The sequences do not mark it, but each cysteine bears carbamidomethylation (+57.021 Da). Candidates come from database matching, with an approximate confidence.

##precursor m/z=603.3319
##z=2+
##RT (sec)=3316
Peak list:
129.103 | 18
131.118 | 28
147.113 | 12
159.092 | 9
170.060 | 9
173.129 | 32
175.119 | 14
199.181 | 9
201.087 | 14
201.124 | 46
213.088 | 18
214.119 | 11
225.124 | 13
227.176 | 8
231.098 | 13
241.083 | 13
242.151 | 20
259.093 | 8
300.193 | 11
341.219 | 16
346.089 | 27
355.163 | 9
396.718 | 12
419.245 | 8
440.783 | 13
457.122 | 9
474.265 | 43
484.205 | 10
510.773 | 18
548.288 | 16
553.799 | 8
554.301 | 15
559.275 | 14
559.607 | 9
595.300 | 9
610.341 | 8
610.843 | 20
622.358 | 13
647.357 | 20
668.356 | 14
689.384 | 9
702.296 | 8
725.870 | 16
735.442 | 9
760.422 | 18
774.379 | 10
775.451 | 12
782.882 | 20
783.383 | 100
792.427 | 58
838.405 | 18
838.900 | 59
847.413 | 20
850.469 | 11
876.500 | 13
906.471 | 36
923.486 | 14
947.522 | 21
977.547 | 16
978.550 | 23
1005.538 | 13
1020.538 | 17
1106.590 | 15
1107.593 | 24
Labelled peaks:
* 147.113 = y1
* 792.427 = y7
* 396.718 = y7^2
* 906.471 = y8
* 1005.538 = y9
* 201.124 = b2
* 300.193 = b3
* 129.103 = y1-H2O
* 173.129 = a2
Call: SLVNPSNVTFK, 90%
Mods: none | Molecular formula: C54H88N14O17 | Error: +3.4 ppm | Matched intensity: 20% | Cleavages seen: 4 of 10 | Neutral mass: 1204.649 Da | Residues the ladder does not order: S1-L2, P5-F10
Probably mixed in: LQDDDIETTKVEMLR [z=3] - y1 175.119, b2 242.151, y3 419.245, y4 548.288, y5 647.357, y6 775.451, y7 876.500, y8 977.547, y9 1106.590

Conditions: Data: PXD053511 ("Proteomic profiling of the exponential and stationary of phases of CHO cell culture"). Sampled organism(s): Cricetulus griseus. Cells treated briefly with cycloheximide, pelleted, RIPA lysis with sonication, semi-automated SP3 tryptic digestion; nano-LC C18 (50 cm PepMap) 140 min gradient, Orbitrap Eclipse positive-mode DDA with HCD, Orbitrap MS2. Sample conditions: strain: CHO-K1GS (non-antibody producing); material: cell pellet; medium: CD FortiCHO with 4 mM L-glutamine; treatment: cycloheximide before harvest; dose: 100 µg/ml for 5 min; time: 96 h (exponential phase). Proteolysis: trypsin. How were the spectra acquired? On Orbitrap Eclipse, using HCD.